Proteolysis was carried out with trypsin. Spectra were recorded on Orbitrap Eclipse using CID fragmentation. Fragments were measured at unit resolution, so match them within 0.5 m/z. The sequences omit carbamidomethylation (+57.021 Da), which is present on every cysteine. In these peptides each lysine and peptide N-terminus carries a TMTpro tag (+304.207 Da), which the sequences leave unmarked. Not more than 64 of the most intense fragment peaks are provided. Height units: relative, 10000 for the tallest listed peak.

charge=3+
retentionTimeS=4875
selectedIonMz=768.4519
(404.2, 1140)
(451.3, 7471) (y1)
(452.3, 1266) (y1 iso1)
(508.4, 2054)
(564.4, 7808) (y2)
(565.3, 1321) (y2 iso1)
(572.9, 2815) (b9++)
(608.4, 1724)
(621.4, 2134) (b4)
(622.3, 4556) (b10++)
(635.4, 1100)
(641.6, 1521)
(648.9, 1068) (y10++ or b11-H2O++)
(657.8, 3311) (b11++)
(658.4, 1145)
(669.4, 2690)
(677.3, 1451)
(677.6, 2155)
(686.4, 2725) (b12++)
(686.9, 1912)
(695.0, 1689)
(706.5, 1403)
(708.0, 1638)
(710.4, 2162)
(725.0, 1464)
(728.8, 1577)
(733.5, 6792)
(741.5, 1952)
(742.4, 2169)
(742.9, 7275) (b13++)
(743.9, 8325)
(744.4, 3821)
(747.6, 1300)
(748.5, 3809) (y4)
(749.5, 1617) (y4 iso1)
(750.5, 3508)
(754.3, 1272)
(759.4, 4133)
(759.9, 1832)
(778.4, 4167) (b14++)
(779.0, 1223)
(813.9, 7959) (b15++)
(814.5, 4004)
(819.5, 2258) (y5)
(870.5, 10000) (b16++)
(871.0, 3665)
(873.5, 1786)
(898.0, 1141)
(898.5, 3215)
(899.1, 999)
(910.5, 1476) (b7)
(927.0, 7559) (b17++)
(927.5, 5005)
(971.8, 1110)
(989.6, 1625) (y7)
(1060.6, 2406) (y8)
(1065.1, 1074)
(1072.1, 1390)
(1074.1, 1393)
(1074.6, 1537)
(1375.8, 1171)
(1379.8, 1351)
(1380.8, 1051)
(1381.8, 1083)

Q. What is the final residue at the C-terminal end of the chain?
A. Lysine, K.

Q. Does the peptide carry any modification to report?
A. Nope.

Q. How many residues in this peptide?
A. 18 residues.

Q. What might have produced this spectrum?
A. AGTSMASPHVAGLAALIK [99%]

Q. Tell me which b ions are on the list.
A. b4, b7, b9, b10, b11, b12, b13, b14, b15, b16 and b17.